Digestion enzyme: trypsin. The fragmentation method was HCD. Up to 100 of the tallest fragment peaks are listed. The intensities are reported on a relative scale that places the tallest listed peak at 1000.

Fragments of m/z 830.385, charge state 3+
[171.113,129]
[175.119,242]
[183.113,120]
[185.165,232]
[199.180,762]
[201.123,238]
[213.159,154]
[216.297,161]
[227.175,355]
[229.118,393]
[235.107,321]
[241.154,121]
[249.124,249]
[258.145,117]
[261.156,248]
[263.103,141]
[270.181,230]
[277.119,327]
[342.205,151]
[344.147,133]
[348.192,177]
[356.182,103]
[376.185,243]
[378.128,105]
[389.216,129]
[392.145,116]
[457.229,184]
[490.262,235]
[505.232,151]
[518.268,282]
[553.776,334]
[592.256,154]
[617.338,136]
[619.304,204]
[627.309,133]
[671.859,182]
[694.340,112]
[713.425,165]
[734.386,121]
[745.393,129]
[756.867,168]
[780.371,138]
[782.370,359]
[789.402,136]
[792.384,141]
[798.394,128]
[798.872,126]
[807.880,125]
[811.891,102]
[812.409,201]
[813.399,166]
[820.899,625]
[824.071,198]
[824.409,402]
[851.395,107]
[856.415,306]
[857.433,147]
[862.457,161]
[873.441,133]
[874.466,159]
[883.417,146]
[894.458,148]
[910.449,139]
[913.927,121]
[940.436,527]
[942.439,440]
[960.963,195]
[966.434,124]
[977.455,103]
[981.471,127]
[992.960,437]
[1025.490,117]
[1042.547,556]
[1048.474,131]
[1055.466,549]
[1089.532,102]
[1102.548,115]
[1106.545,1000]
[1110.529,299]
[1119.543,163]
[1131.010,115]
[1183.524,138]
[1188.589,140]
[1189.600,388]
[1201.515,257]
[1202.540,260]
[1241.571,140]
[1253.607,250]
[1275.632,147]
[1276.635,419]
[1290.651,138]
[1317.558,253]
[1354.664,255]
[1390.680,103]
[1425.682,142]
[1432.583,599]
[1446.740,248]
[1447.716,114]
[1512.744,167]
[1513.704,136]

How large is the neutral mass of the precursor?
First m/z − 1.00728, then × 3: 2488.133 Da.

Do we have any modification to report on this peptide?
Yes, namely oxidation on M16 and carbamidomethylation on C18.

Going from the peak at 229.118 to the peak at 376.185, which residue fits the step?
The separation is 147.067, consistent with phenylalanine (F) at residue mass 147.068.

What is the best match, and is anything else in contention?
1. LDFETGDAGASATFPM[+15.9949]QC[+57.0215]SALRK [90%]
2. LDFETGDAGASATFP[+15.9949]MQC[+57.0215]SALRK [5%]
Positional isomers that this scan does not fully resolve.

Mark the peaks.
1106.545 -> y(9) | 820.899 -> y(15)(2+) | 1042.547 -> y(9)-64 | 942.439 -> y(18)(2+) | 992.960 -> y(19)(2+) | 229.118 -> b(2) | 553.776 -> y(9)(2+) | 856.415 -> y(16)(2+) | 1354.664 -> y(11) | 1253.607 -> y(10) | 376.185 -> b(3) | 201.123 -> a(2) | 960.963 -> y(19)-64(2+) | 348.192 -> a(3) | 756.867 -> y(13)(2+) | 1512.744 -> y(13) | 862.457 -> y(7) | 505.232 -> b(4) | 1425.682 -> y(12) | 792.384 -> y(14)(2+) | 1290.651 -> y(11)-64 | 627.309 -> y(10)(2+) | 1048.474 -> y(20)-18(2+) | 734.386 -> y(6) | 913.927 -> y(17)(2+) | 392.145 -> internal DFE | 1131.010 -> y(21)(2+) | 811.891 -> y(15)-18(2+) | 1089.532 -> y(9)-17